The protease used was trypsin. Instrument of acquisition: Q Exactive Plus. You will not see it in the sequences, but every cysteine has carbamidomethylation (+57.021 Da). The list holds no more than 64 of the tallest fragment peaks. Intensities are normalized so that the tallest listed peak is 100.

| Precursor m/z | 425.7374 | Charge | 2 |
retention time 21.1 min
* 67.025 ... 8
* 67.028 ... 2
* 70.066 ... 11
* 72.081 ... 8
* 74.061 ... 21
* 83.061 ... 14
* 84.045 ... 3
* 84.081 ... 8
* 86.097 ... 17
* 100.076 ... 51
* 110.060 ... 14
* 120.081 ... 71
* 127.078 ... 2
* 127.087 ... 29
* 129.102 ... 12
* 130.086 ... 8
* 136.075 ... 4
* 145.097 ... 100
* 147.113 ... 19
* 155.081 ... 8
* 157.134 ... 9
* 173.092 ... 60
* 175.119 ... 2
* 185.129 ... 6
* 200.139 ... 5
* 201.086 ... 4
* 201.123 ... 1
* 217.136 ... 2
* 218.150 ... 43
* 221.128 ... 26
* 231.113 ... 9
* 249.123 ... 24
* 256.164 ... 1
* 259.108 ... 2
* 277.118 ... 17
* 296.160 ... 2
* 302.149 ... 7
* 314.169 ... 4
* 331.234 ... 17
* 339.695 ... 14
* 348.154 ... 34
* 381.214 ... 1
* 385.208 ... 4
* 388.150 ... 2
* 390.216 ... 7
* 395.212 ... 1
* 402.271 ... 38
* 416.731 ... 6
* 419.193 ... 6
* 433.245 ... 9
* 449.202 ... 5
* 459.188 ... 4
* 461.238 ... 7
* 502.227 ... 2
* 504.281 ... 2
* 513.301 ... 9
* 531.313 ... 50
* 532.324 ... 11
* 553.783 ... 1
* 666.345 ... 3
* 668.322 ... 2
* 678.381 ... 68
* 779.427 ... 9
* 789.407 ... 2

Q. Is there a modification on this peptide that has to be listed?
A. No reportable modification.

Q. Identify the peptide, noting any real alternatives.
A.
1) ATFEAIAK (0.99)

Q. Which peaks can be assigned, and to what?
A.
T immonium 74.06
E-H2O immonium 84.05
K-NH3 immonium 84.08
L/I immonium 86.10
F immonium 120.08
y1-H2O 129.10
y1-NH3 130.09
a2 145.10
y1 147.11
b2-H2O 155.08
internal AI-CO 157.13
b2 173.09
internal AI 185.13
y2-H2O 200.14
internal EA 201.09
y2-NH3 201.12
y2 218.15
internal TF-CO 221.13
internal TF-H2O 231.11
internal TF 249.12
internal AIA 256.16
internal FE-H2O 259.11
internal FE 277.12
internal EAI-H2O 296.16
b3-H2O 302.15
internal EAI 314.17
y3 331.23
y6++ 339.70
internal FEA 348.15
y7-H2O++ 381.21
internal EAIA 385.21
y7++ 390.22
y4 402.27
precursor-H2O++ 416.73
b4 449.20
internal FEAI 461.24
b5-H2O 502.23
y5-H2O 513.30
y5 531.31
y6 678.38
y7 779.43

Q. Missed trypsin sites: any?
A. None were missed.